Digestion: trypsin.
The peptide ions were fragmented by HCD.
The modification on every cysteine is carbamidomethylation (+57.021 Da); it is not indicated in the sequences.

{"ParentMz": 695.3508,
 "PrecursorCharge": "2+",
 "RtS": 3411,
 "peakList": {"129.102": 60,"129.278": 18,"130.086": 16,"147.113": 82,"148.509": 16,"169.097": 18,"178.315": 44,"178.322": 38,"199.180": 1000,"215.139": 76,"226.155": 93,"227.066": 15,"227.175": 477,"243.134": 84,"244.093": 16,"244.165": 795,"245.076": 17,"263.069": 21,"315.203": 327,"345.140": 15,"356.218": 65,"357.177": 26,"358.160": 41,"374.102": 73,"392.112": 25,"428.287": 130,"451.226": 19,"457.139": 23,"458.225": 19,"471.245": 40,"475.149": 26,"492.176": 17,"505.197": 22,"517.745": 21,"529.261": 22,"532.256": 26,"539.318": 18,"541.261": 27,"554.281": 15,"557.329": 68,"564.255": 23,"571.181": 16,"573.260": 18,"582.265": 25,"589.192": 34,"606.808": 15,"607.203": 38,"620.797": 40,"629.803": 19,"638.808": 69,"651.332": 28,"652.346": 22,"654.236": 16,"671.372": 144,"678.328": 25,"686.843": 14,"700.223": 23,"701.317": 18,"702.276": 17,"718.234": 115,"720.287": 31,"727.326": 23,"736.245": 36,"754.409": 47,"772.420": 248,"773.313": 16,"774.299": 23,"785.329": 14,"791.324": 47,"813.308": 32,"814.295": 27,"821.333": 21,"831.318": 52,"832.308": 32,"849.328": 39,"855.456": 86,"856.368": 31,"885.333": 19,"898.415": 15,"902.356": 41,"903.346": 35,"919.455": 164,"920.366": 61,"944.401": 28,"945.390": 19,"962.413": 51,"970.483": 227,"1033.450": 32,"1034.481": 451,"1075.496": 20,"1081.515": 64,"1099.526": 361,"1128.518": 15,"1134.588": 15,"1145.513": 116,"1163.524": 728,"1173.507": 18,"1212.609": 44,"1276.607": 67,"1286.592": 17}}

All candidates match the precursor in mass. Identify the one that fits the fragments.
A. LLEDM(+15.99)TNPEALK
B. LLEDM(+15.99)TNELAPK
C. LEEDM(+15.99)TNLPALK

Answer: B

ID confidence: 99%
Explained peaks:
  147.113 y_1
  244.165 y_2
  315.203 y_3
  428.287 y_4
  557.329 y_5
  671.372 y_6
  772.420 y_7
  919.455 y_8
  1034.481 y_9
  517.745 y_9^2
  1163.524 y_10
  582.265 y_10^2
  1276.607 y_11
  638.808 y_11^2
  227.175 b_2
  356.218 b_3
  471.245 b_4
  962.413 b_8
  1075.496 b_9
  129.102 y_1-H2O
  130.086 y_1-NH3
  226.155 y_2-H2O
  539.318 y_5-H2O
  754.409 y_7-H2O
  855.456 y_8-CH4SO
  451.226 y_8-H2O^2
  970.483 y_9-CH4SO
  1099.526 y_10-CH4SO
  1145.513 y_10-H2O
  573.260 y_10-H2O^2
  1212.609 y_11-CH4SO
  606.808 y_11-CH4SO^2
  629.803 y_11-H2O^2
  554.281 b_5-CH4SO
  701.317 b_6-H2O
  898.415 b_8-CH4SO
  944.401 b_8-H2O
  945.390 b_8-NH3
  1128.518 b_10-H2O
  199.180 a_2
  686.843 precursor-NH3^2
  169.097 int(AP)
  215.139 int(LE-CO)
  227.066 int(ED-H2O)
  243.134 int(LE)
  244.093 int(NE)
  245.076 int(ED)
  263.069 int(DM(+15.99))
  345.140 int(TNE)
  357.177 int(NEL)
  358.160 int(LED)
  374.102 int(EDM(+15.99)-H2O)
  392.112 int(EDM(+15.99))
  458.225 int(TNEL)
  492.176 int(M(+15.99)TNE)
  505.197 int(LEDM(+15.99))